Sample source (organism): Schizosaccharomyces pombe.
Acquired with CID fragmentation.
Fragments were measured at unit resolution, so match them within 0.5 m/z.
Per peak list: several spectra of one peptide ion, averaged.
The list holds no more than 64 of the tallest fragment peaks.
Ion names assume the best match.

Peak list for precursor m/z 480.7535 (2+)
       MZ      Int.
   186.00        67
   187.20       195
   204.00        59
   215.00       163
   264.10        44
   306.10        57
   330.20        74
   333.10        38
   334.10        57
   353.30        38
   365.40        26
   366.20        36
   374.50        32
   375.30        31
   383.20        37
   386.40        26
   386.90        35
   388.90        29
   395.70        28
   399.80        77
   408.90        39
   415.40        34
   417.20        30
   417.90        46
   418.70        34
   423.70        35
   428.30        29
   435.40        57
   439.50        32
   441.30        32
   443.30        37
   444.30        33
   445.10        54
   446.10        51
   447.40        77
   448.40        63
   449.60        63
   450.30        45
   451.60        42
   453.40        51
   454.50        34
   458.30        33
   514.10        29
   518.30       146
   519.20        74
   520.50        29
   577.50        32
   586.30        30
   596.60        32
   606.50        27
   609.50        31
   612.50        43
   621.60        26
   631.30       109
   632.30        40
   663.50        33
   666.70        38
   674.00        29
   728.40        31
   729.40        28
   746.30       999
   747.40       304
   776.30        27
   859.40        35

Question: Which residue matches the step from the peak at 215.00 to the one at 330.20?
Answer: That is a gap of 115.20, so it matches aspartate (D) (residue mass 115.03).

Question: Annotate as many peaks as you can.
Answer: a2 = 187.20, b2 = 215.00, b3 = 330.20, y3 = 333.10, b4 = 443.30, y5 = 518.30, y6 = 631.30, y6 isotope = 632.30, y7-H2O = 728.40, y7 = 746.30, y7 isotope = 747.40, y8 = 859.40

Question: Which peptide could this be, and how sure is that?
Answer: {"TLDLANGEK": "99%"}

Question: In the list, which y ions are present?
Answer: y3, y5, y6, y7 and y8.

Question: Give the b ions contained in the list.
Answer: b2, b3 and b4.

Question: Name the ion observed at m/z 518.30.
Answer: Peak m/z 518.30 -> y5: the last 5 residues (ANGEK), charge 1+.

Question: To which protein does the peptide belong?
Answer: Uncharacterized methyltransferase C1347.09 (SPBC1347.09, O94628), residues 260 to 268.